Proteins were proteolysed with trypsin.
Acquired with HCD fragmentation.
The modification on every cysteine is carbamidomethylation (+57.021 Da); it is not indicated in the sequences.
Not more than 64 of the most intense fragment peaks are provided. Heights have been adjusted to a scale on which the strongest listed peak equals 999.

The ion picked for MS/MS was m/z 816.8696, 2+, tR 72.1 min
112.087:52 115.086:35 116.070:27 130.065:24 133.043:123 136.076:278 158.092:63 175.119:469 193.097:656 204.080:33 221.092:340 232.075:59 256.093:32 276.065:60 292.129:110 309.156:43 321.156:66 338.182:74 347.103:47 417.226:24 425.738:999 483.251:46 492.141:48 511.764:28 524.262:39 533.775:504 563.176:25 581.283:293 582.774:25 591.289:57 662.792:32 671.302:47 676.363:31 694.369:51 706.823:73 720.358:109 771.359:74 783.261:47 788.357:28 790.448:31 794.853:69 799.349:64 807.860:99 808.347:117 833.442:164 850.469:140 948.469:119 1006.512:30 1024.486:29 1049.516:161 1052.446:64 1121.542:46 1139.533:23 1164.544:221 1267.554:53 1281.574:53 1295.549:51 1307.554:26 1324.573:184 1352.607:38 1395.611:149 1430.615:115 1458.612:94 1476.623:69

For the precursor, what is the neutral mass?
Result 1631.725 Da; calc: (m/z − 1.00728) × 2.

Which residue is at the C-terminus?
Arginine (R)

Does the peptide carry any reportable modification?
The answer is no.

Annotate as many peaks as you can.
y1 (175.119) | y2 (338.182) | y3 (524.262) | y4 (581.283) | y6 (850.469) | y6(2+) (425.738) | y7(2+) (483.251) | y8(2+) (533.775) | y9(2+) (591.289) | y10(2+) (671.302) | y11(2+) (706.823) | y12(2+) (788.357) | b2 (221.092) | b3 (292.129) | b7 (783.261) | b9 (1052.446) | b11 (1295.549) | b12 (1458.612) | y1-NH3 (158.092) | y2-NH3 (321.156) | y5-NH3 (720.358) | y6-NH3 (833.442) | y6-NH3(2+) (417.226) | y7-NH3 (948.469) | y8-NH3 (1049.516) | y9-NH3 (1164.544) | y9-NH3(2+) (582.774) | y10-NH3 (1324.573) | y10-NH3(2+) (662.792) | y11-NH3 (1395.611) | a2 (193.097) | a11 (1267.554) | a12 (1430.615) | precursor-H2O(2+) (807.860) | precursor-NH3(2+) (808.347) | int. AC-CO (204.080) | int. AC (232.075) | int. CD (276.065) | int. ACD (347.103) | int. CDTD (492.141) | immonium R-NH3 (112.087) | immonium C(cam) (133.043) | immonium Y (136.076)

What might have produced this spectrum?
GYACDTDLRGWYR
Confidence: very likely, 90%

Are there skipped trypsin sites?
Missed cleavages: 1; C-terminal to R9.